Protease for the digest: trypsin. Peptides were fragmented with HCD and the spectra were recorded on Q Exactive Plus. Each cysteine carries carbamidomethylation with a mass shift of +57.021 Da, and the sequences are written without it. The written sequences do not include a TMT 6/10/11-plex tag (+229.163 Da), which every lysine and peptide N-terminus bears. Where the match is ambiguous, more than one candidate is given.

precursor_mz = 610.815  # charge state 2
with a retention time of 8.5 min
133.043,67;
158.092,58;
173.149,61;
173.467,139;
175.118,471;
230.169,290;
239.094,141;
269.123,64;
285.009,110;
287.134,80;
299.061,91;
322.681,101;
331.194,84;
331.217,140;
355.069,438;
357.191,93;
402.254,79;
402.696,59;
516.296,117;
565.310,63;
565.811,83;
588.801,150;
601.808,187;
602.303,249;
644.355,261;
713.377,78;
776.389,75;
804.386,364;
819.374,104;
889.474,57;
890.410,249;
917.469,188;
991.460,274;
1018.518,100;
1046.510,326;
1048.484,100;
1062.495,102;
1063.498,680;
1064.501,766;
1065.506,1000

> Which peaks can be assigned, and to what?
175.118 [y1], 819.374 [y6], 890.410 [y7], 331.217 [b1], 402.254 [b2], 516.296 [b3], 644.355 [b4], 804.386 [b5], 917.469 [b6], 1046.510 [b7], 158.092 [y1-NH3], 287.134 [y2-NH3], 776.389 [a5], 889.474 [a6], 1018.518 [a7], 601.808 [prec-H2O++], 602.303 [prec-NH3++], 133.043 [Imm-C(cam)], 230.169 [tag ion]

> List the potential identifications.
#1 TANQCLER (99%)